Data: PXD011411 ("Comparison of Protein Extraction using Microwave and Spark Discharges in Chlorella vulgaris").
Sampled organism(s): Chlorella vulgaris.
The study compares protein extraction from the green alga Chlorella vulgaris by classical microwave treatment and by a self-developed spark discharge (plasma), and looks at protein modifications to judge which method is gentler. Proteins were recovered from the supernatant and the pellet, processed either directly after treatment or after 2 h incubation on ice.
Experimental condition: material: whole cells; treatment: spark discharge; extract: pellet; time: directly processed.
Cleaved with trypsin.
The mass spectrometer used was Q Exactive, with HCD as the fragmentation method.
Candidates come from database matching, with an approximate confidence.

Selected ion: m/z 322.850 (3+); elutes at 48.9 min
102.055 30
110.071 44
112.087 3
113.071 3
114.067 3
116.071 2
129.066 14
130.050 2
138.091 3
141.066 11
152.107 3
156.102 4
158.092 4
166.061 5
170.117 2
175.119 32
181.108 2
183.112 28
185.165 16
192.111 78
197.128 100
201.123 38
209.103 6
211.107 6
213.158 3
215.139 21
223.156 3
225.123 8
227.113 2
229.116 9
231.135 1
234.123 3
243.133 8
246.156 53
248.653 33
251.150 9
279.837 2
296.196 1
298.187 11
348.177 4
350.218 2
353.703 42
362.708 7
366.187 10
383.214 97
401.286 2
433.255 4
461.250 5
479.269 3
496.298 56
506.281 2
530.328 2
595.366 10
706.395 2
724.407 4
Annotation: 175.119 y1 +R; 246.156 y2 +A; 383.214 y3 +H; 192.111 y3^2; 496.298 y4 +I; 248.653 y4^2; 595.366 y5 +V; 298.187 y5^2; 724.407 y6 +E; 362.708 y6^2; 279.837 y7^3 +I; 243.133 b2 +EI; 158.092 y1-NH3; 366.187 y3-NH3; 479.269 y4-NH3; 706.395 y6-H2O; 353.703 y6-H2O^2; 225.123 b2-H2O; 102.055 a1; 215.139 a2; 181.108 internal-HA-CO; 185.165 internal-VI-CO; 201.123 internal-EV-CO; 209.103 internal-HA; 211.107 internal-EV-H2O; 213.158 internal-VI; 223.156 internal-IH-CO; 229.116 internal-EV; 251.150 internal-IH; 350.218 internal-VIH; 110.071 immonium H; 112.087 immonium R-NH3
Proposed peptide: EIEVIHAR
Match probability: 0.50
Could also be: ELEVIHAR 0.50
Neutral mass: 965.528 Da